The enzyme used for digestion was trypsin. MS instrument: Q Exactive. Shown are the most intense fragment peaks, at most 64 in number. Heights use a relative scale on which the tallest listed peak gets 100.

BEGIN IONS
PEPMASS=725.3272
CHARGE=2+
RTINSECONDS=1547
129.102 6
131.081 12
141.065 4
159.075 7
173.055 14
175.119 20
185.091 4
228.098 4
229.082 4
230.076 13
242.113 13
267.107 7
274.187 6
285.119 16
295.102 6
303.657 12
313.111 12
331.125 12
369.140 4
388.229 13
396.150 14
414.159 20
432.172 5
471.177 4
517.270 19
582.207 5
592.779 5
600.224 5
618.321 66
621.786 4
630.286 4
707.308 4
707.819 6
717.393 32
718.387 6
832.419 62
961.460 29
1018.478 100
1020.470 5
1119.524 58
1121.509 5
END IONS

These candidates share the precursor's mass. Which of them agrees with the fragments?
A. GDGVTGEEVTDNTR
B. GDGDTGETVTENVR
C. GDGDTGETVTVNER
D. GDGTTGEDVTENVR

Option D: GDGTTGEDVTENVR.

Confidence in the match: near certain, 99%
Ion assignments:
ion	m/z
int. GT-CO	131.081
int. GT-H2O	141.065
int. GT	159.075
b(2)	173.055
y(1)	175.119
b(3)	230.076
y(2)	274.187
b(4)-H2O	313.111
b(4)	331.125
y(3)	388.229
b(5)-H2O	414.159
b(5)	432.172
b(6)-H2O	471.177
y(4)	517.270
b(7)-H2O	600.224
y(5)	618.321
y(6)	717.393
y(7)	832.419
y(8)	961.460
y(9)	1018.478
y(10)	1119.524